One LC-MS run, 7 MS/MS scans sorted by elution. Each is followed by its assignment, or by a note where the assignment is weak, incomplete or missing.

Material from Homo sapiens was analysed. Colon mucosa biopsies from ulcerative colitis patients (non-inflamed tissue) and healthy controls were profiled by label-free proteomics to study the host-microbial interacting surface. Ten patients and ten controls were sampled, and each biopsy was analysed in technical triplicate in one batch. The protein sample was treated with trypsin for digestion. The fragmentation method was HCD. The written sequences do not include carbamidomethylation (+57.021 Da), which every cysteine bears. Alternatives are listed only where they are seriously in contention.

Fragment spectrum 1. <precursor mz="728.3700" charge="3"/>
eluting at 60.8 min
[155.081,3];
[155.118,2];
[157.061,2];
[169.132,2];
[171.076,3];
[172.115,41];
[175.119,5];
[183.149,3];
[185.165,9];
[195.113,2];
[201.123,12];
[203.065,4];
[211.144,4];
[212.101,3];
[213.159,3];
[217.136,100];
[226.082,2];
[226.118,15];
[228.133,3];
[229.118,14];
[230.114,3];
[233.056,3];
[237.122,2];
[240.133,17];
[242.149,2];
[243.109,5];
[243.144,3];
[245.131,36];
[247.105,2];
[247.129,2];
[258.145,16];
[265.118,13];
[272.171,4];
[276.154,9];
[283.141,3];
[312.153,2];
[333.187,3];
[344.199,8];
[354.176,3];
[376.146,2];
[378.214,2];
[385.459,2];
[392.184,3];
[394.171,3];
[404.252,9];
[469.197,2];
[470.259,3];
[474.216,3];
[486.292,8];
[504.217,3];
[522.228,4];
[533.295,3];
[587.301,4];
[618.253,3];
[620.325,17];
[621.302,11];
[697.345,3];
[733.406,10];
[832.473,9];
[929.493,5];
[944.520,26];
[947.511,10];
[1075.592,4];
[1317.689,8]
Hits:
- MLVEYTQNQKDVLSEKEK with an M+1 precursor	0.80
- MLVEYTQ[+0.9840]NQKDVLSEKEK	0.05
Protein: Regulation of nuclear pre-mRNA domain-containing protein 1B (RPRD1B, Q9NQG5)
Annotated peaks (first sequence):
| m/z | ion |
|---|---|
| 276.15 | y2 |
| 404.25 | y3 |
| 533.30 | y4 |
| 620.33 | y5 |
| 733.41 | y6 |
| 832.47 | y7 |
| 947.51 | y8 |
| 1075.59 | y9 |
| 1317.69 | y11 |
| 245.13 | b2 |
| 344.20 | b3 |
| 258.15 | y2-18 |
| 929.49 | y8-18 |
| 217.14 | a2 |
| 185.17 | int LV-28 |
| 201.12 | int LS |
| 212.10 | int TQ-18 |
| 213.16 | int LV |
| 229.12 | int VE |
| 230.11 | int TQ |
| 237.12 | int YT-28 |
| 243.11 | int QN |
| 247.11 | int YT-18 |
| 265.12 | int YT |
| 474.22 | int SEKE |

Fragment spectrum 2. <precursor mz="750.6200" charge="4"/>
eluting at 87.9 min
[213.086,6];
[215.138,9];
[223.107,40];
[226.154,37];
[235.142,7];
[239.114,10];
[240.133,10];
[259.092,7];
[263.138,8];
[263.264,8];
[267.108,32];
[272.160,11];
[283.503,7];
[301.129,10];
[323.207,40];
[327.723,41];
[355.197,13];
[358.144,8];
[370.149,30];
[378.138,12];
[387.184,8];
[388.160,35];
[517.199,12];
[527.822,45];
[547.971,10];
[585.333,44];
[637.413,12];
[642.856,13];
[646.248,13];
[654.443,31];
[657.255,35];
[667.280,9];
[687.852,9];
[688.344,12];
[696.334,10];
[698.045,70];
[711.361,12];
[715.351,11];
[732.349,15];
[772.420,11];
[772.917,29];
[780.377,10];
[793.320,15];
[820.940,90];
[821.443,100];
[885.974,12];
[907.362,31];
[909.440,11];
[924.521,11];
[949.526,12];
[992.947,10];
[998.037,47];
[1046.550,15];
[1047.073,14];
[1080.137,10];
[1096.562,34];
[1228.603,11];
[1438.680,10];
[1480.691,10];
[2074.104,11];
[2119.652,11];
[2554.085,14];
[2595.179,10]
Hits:
- SYHEEFNPPKEPMKDDITGEPLIRR with an M+1 precursor	0.90
Calculated monoisotopic mass: 2997.4655 Da
Backbone bonds with an ion: 14 of 24
Protein: Adenylate kinase 2, mitochondrial (AK2, P54819)
Annotated peaks:
| m/z | ion |
|---|---|
| 654.44 | y5 |
| 327.72 | y5^2 |
| 527.82 | y9^2 |
| 585.33 | y10^2 |
| 642.86 | y11^2 |
| 772.42 | y13^2 |
| 820.94 | y14^2 |
| 949.53 | y16^2 |
| 998.04 | y17^2 |
| 1046.55 | y18^2 |
| 698.05 | y18^3 |
| 687.85 | y23^4 |
| 388.16 | b3 |
| 517.20 | b4 |
| 646.25 | b5 |
| 793.32 | b6 |
| 907.36 | b7 |
| 637.41 | y5-17 |
| 924.52 | y8-17 |
| 2074.10 | y18-18 |
| 370.15 | b3-18 |
| 223.11 | a2 |
| 215.14 | int IT |
| 226.15 | int PK |
| 239.11 | int HE-28 |
| 259.09 | int EE |
| 267.11 | int HE |
| 272.16 | int ITG |
| 301.13 | int YH |
| 323.21 | int PPK |
| 355.20 | int PKE |
| 358.14 | int EPM |
| 387.18 | int DITG |
| 772.92 | y13^2 iso1 |
| 821.44 | y14^2 iso1 |

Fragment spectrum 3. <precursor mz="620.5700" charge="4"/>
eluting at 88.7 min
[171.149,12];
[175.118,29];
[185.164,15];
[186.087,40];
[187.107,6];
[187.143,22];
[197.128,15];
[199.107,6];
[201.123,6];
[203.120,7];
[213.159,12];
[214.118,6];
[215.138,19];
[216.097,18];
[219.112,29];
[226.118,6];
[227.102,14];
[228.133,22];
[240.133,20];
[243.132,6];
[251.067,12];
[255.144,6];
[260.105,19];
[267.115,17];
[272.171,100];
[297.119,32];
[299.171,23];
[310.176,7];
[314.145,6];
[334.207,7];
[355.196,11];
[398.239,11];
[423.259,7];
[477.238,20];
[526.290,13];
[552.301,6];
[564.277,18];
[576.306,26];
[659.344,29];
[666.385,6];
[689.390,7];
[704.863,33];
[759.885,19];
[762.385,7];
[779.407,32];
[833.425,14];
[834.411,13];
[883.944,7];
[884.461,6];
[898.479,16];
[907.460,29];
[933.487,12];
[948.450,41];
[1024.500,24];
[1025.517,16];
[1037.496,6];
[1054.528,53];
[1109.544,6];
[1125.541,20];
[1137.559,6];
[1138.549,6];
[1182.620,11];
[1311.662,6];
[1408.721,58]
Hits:
- VSQGQ[+0.9840]LVVMQPEKFQSKYEPR	0.50
- VSQ[+0.9840]GQLVVMQPEKFQSKYEPR	0.40
- VSQGQLVVMQPEKFQSKYEPR with an M+1 precursor	0.05
Protein: Protein disulfide-isomerase A4 (PDIA4, P13667)
Annotated peaks (first sequence):
| m/z | ion |
|---|---|
| 175.12 | y1 |
| 272.17 | y2 |
| 564.28 | y4 |
| 779.41 | y6 |
| 907.46 | y7 |
| 1054.53 | y8 |
| 1182.62 | y9 |
| 1311.66 | y10 |
| 1408.72 | y11 |
| 704.86 | y11^2 |
| 834.41 | y13^2 |
| 883.94 | y14^2 |
| 933.49 | y15^2 |
| 187.11 | b2 |
| 255.14 | y2-17 |
| 1037.50 | y8-17 |
| 759.89 | y12-18^2 |
| 355.20 | int PEK |

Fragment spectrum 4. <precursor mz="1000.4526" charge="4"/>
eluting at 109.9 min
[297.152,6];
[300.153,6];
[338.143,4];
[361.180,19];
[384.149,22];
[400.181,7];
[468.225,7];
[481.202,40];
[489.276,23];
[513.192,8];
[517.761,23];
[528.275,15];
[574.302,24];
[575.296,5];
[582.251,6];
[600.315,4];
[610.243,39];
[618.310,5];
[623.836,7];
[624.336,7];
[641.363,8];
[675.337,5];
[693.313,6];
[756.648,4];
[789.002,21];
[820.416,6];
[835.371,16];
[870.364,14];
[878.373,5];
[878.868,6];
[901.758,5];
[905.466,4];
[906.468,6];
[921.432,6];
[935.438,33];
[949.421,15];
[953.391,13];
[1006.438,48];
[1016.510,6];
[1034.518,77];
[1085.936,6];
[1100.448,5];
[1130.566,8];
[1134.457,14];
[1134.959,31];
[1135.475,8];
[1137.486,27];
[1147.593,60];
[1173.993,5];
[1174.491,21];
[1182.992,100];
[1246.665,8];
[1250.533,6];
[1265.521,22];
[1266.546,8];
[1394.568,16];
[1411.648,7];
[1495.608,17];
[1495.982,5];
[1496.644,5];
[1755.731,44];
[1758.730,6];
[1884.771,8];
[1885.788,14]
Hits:
- LETYKNADVLVAESTPPGNDEPYTEQMGNCGEKGER	0.99
Calculated monoisotopic mass: 3997.7946 Da
Backbone bonds with an ion: 21 of 35
Protein: Calcium-activated chloride channel regulator 1 (CLCA1, A8K7I4)
Annotated peaks:
| m/z | ion |
|---|---|
| 361.18 | y3 |
| 489.28 | y4 |
| 618.31 | y5 |
| 675.34 | y6 |
| 835.37 | y7 |
| 949.42 | y8 |
| 1006.44 | y9 |
| 1137.49 | y10 |
| 1265.52 | y11 |
| 1394.57 | y12 |
| 1495.61 | y13 |
| 1755.73 | y15 |
| 878.37 | y15^2 |
| 1884.77 | y16 |
| 1085.94 | y19^2 |
| 1134.46 | y20^2 |
| 756.65 | y20^3 |
| 1182.99 | y21^2 |
| 789.00 | y21^3 |
| 820.42 | b7 |
| 935.44 | b8 |
| 468.23 | b8^2 |
| 1034.52 | b9 |
| 517.76 | b9^2 |
| 1147.59 | b10 |
| 574.30 | b10^2 |
| 1246.67 | b11 |
| 623.84 | b11^2 |
| 600.32 | y5-18 |
| 1173.99 | y21-18^2 |
| 1174.49 | y21-17^2 |
| 1016.51 | b9-18 |
| 1130.57 | b10-17 |
| 906.47 | b17-17^2 |
| 300.15 | int VAE |
| 384.15 | int PGND |
| 400.18 | int NADV |
| 481.20 | int PPGND |
| 513.19 | int PGNDE |
| 610.24 | int PPGNDE |
| 624.34 | b11^2 iso1 |
| 878.87 | y15^2 iso1 |
| 1134.96 | y20^2 iso1 |
| 1885.79 | y16 iso1 |

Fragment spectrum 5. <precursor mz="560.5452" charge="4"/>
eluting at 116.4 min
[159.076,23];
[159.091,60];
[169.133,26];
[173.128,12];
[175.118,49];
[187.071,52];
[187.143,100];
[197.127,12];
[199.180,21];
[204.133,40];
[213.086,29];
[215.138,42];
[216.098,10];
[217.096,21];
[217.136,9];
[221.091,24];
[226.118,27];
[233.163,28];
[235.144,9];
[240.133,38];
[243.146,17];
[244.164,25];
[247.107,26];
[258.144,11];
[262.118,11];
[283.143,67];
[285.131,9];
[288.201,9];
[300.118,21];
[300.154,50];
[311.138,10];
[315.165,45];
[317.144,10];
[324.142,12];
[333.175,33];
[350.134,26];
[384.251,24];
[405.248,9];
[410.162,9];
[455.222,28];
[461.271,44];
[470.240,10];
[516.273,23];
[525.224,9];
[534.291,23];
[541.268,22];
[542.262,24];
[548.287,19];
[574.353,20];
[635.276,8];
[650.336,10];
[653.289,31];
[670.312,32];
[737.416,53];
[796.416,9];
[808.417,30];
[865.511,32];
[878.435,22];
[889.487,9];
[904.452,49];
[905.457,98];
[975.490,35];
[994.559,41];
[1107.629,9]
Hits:
- KNPDSQYGELIEKYIKEGK	0.99
Calculated monoisotopic mass: 2238.1532 Da
Backbone bonds with an ion: 11 of 18
Protein: UMP-CMP kinase (CMPK1, P30085)
Annotated peaks:
| m/z | ion |
|---|---|
| 204.13 | y2 |
| 333.18 | y3 |
| 461.27 | y4 |
| 574.35 | y5 |
| 737.42 | y6 |
| 865.51 | y7 |
| 994.56 | y8 |
| 1107.63 | y9 |
| 243.15 | b2 |
| 455.22 | b4 |
| 670.31 | b6 |
| 315.17 | y3-18 |
| 226.12 | b2-17 |
| 525.22 | b5-17 |
| 653.29 | b6-17 |
| 300.12 | int PDS |
| 300.15 | int GEL |
| 350.13 | int YGE |
| 405.25 | int KYI |
| 534.29 | int IEKY |

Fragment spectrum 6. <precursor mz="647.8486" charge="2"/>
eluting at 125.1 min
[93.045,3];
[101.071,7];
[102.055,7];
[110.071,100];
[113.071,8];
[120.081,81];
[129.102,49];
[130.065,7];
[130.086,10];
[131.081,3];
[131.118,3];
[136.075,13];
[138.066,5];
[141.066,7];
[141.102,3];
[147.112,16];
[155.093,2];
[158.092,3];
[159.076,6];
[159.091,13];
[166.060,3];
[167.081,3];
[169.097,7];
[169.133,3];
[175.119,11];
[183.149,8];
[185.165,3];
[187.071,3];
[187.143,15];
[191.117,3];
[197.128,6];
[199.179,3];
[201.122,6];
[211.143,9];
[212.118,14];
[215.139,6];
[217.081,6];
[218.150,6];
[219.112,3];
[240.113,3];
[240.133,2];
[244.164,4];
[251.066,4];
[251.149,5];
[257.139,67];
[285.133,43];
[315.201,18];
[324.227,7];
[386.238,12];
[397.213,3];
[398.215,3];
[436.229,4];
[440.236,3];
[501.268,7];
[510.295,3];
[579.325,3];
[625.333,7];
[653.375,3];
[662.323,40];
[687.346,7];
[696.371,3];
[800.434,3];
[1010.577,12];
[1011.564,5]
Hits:
- HFPLLWDAPAK	0.99
Calculated monoisotopic mass: 1293.6870 Da
Backbone bonds with an ion: 9 of 10
Protein: Acetylgalactosaminyl-O-glycosyl-glycoprotein beta-1,3-N-acetylglucosaminyltransferase (B3GNT6, Q6ZMB0)
Annotated peaks:
| m/z | ion |
|---|---|
| 147.11 | y1 |
| 218.15 | y2 |
| 315.20 | y3 |
| 386.24 | y4 |
| 501.27 | y5 |
| 687.35 | y6 |
| 800.43 | y7 |
| 1010.58 | y9 |
| 579.33 | y10^2 |
| 285.13 | b2 |
| 129.10 | y1-18 |
| 130.09 | y1-17 |
| 201.12 | y2-17 |
| 257.14 | a2 |
| 141.10 | int AP-28 |
| 159.08 | int DA-28 |
| 169.10 | int AP |
| 183.15 | int PL-28 |
| 187.07 | int DA |
| 211.14 | int PL |
| 240.13 | int APA |
| 324.23 | int PLL |
| 625.33 | int PLLWD |
| 696.37 | int PLLWDA |
| 110.07 | immonium H |
| 120.08 | immonium F |
| 159.09 | immonium W |

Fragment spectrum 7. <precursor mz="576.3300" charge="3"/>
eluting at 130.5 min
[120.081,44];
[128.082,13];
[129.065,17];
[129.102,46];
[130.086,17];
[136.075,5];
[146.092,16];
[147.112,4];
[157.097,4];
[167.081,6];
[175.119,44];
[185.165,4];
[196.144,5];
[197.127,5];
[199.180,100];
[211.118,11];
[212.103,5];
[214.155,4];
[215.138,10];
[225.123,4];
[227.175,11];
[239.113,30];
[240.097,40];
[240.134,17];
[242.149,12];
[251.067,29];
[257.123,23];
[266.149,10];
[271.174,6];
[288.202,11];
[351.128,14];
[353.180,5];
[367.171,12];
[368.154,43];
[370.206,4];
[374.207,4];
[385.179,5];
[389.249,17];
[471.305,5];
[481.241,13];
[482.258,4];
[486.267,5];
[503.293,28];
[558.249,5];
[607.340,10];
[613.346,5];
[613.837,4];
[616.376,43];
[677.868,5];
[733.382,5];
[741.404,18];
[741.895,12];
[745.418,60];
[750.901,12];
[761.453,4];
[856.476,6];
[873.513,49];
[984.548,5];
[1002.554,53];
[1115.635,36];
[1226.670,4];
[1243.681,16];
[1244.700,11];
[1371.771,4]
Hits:
- LIQ[+0.9840]QQLEKELNTLR	0.40
- LIQQ[+0.9840]QLEKELNTLR	0.25
- LIQQQLEKELNTLR with an M+1 precursor	0.25
- LIQQQ[+0.9840]LEKELNTLR	0.15
Protein: Signal recognition particle receptor subunit beta (SRPRB, Q9Y5M8)
Annotated peaks (first sequence):
| m/z | ion |
|---|---|
| 175.12 | y1 |
| 288.20 | y2 |
| 389.25 | y3 |
| 503.29 | y4 |
| 616.38 | y5 |
| 745.42 | y6 |
| 873.51 | y7 |
| 1002.55 | y8 |
| 1115.64 | y9 |
| 750.90 | y12^2 |
| 227.18 | b2 |
| 271.17 | y2-17 |
| 486.27 | y4-17 |
| 984.55 | y8-18 |
| 1226.67 | y10-17 |
| 613.35 | y10-18^2 |
| 613.84 | y10-17^2 |
| 677.87 | y11-17^2 |
| 741.90 | y12-18^2 |
| 199.18 | a2 |
| 197.13 | int TL-18 |
| 214.16 | int QL-28 |
| 215.14 | int TL |
| 242.15 | int QL |
| 257.12 | int QQ |
| 370.21 | int QQL |